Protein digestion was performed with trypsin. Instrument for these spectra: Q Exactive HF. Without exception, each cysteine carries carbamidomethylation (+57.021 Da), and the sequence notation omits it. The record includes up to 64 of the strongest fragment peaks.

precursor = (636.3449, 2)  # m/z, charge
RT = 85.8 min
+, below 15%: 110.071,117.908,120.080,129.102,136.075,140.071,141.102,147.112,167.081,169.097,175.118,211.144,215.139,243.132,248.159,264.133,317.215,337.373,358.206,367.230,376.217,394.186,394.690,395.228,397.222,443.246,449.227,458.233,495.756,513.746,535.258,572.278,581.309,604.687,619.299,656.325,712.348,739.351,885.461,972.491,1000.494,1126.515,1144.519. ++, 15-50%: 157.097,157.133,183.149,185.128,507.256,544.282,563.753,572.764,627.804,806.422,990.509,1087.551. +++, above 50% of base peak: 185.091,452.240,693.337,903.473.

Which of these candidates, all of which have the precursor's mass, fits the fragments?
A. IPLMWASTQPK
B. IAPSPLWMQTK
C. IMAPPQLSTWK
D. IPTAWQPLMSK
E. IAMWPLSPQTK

The answer is B, IAPSPLWMQTK. Matched b and y ions: 2 for A, 13 for B, 1 for C, 2 for D and 6 for E.

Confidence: high
Fragment matches:
129.10 → y1-H2O
141.10 → internal-AP-CO
147.11 → y1
157.10 → internal-PS-CO
157.13 → a2
167.08 → internal-PS-H2O
169.10 → internal-AP
183.15 → internal-PL-CO
185.09 → internal-PS
185.13 → b2
211.14 → internal-PL
248.16 → y2
358.21 → y3-H2O
376.22 → y3
395.23 → internal-PSPL
397.22 → internal-PLW
452.24 → y7++
495.76 → y8++
507.26 → y4
544.28 → y9++
581.31 → internal-PSPLW
656.33 → internal-PLWMQ
693.34 → y5
712.35 → internal-PSPLWM
806.42 → y6
885.46 → y7-H2O
903.47 → y7
972.49 → y8-H2O
990.51 → y8
1087.55 → y9